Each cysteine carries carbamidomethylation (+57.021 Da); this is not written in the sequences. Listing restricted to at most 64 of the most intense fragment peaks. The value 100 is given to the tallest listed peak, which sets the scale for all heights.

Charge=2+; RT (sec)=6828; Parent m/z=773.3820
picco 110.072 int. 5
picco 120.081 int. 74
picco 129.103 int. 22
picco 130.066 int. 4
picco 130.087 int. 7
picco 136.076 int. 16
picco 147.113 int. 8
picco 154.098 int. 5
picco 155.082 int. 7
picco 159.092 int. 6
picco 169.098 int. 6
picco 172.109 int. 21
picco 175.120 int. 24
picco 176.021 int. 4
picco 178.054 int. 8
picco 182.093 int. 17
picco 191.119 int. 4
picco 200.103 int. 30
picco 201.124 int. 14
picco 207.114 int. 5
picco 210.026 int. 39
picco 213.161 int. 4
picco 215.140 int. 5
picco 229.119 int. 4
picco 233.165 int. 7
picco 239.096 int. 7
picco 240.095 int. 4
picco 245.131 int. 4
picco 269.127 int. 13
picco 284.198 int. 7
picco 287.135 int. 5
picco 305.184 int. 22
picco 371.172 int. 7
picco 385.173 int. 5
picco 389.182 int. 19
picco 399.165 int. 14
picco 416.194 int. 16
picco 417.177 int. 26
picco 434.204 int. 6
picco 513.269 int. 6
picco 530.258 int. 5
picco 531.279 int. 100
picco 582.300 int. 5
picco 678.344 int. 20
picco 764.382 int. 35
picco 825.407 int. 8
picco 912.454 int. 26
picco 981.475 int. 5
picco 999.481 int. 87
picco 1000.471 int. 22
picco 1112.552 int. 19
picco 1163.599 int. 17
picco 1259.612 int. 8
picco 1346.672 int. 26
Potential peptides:
1) QASFISSFFPEGTK (almost certain)
Mass error: -1.1 ppm
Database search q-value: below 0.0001
Peak annotations: 120.08 imm(F); 129.10 y1-H2O+; 130.09 y1-NH3+; 147.11 y1+; 172.11 a2+; 182.09 b2-H2O+; 200.10 b2+; 201.12 internal-IS; 245.13 internal-FP; 269.13 b3-H2O+; 287.14 b3+; 305.18 y3+; 385.17 internal-PEGT; 416.19 b4-H2O+; 417.18 b4-NH3+; 434.20 b4+; 513.27 y5-H2O+; 530.26 b5-NH3+; 531.28 y5+; 678.34 y6+; 764.38 precursor-H2O++; 825.41 y7+; 912.45 y8+; 981.48 y9-H2O+; 999.48 y9+; 1112.55 b10+; 1259.61 y11+; 1346.67 y12+

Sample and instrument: Digestion was done with trypsin. The measurements were made on Q Exactive.